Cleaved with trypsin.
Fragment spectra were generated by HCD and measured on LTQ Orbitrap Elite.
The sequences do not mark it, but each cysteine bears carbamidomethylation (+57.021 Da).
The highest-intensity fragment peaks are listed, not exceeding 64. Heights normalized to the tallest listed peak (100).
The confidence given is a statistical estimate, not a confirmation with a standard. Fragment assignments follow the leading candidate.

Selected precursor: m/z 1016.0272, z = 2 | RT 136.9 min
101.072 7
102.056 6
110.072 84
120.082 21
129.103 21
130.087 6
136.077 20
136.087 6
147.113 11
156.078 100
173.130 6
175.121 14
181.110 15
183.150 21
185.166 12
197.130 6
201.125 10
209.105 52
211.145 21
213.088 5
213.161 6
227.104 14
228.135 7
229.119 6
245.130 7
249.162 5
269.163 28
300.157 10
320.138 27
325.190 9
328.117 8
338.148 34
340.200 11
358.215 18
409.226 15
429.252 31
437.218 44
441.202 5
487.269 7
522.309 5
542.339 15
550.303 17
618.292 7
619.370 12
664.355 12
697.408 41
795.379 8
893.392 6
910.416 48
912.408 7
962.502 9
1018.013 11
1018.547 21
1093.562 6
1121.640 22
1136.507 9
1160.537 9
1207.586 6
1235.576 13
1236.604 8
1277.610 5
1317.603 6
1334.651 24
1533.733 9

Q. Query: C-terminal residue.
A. Histidine [H].

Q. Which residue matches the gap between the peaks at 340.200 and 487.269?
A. The match is phenylalanine (F): gap 147.069, residue mass 147.068.

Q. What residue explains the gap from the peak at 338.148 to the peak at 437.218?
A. Here the gap is 99.070, a match for valine (V) with its residue mass of 99.068.

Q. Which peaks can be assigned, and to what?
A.
156.078 → y1 +H
269.163 → y2 +I
340.200 → y3 +A
487.269 → y4 +F
697.408 → y6 +PL
1121.640 → y10
209.105 → b2 +HA
338.148 → b3 +E
437.218 → b4 +V
550.303 → b5 +I
910.416 → b8 +NMD
1136.507 → b10 +PE
1235.576 → b11 +V
618.292 → b11++
1334.651 → b12 +V
320.138 → b3-H2O
893.392 → b8-NH3
181.110 → a2
409.226 → a4
522.309 → a5
1207.586 → a11
183.150 → int(PL-CO)
185.166 → int(VI-CO)
197.130 → int(VP)
201.125 → int(EV-CO)
211.145 → int(PL)
213.088 → int(DP)
213.161 → int(VI)
227.104 → int(PE)
228.135 → int(IN)
229.119 → int(EV)
300.157 → int(AEV)
358.215 → int(PLF)
429.252 → int(PLFA)
441.202 → int(DPEV)
542.339 → int(PLFAI)
102.056 → immonium E
110.072 → immonium H
120.082 → immonium F

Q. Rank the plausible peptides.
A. HAEVINMDPEVVPLFAIH (prob. 0.99)